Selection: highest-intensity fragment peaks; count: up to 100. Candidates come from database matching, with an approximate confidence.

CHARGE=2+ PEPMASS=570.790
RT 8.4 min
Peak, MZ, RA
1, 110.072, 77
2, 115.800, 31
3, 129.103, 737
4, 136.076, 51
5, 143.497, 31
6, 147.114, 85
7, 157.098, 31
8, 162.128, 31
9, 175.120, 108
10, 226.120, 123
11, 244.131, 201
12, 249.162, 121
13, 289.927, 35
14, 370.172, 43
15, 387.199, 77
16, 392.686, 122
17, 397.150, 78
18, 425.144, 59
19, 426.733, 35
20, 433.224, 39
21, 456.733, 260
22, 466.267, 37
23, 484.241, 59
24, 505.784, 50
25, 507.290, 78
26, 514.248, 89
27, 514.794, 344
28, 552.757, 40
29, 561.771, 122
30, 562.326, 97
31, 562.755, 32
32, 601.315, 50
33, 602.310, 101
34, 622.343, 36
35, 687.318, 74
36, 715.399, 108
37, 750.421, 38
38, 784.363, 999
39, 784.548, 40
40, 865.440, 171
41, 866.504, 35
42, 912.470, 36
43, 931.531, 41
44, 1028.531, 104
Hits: {"IDKPDANPDR": 0.99}
Modified residues: none
Elemental formula: C47H77N15O18
Calculated monoisotopic mass: 1139.5571 Da
Bond coverage: 6 of 9
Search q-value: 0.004
Protein match: Translation initiation factor IF-2 (infB, A0A4P6HNW6)
Position in protein: 579-588
Neutral mass: 1139.565 Da
Order not fixed by the main ion series: D5-N7, P8-D9
Peak labels: 784.363: y7, 456.733: y8++, 392.686: y7++, 175.120: y1, 514.248: y9++, 387.199: y3, 687.318: y6, 370.172: y3-NH3, 912.470: y8

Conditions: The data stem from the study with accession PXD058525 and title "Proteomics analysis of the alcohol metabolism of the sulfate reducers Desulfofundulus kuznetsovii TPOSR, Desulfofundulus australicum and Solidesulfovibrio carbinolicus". The sample: material: cells; genotype: wild type; treatment: electron donor: methanol; dose: 20 mM; medium: sulfate basal medium with cobalt and vitamin B12; time: mid-exponential phase. Cleaved with trypsin. Run on Orbitrap Exploris 480, fragmented with HCD.